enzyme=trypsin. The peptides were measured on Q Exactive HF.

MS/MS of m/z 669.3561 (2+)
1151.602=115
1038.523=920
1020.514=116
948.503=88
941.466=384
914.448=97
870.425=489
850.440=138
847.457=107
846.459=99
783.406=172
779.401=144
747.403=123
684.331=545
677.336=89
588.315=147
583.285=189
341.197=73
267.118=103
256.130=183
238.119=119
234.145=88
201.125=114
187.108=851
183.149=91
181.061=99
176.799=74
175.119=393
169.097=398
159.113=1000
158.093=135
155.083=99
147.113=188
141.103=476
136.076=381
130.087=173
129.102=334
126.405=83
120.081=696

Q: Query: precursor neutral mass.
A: 1336.698 Da, which is the difference m/z − 1.00728 multiplied by 2.

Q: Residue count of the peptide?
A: Peptide length = 13 residues.

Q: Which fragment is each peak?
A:
y1 175.119
y5 583.285
y6 684.331
y7 783.406
y8 870.425
y9 941.466
y10 1038.523
y11 1151.602
b2 187.108
y1-NH3 158.093
y10-H2O 1020.514
b2-H2O 169.097
a2 159.113
internal VT 201.125
internal PAS-H2O 238.119
internal PAS 256.130
Y immonium 136.076

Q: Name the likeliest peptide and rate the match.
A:
* SVLPASVTSTGYR, very high, 99%

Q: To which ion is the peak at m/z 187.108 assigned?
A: Ion: b2. m/z: 187.108. Corresponds to the first 2 residues (SV), charge 1+.

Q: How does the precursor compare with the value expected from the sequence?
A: A theoretical m/z of 669.3566 puts the error at -0.8 ppm.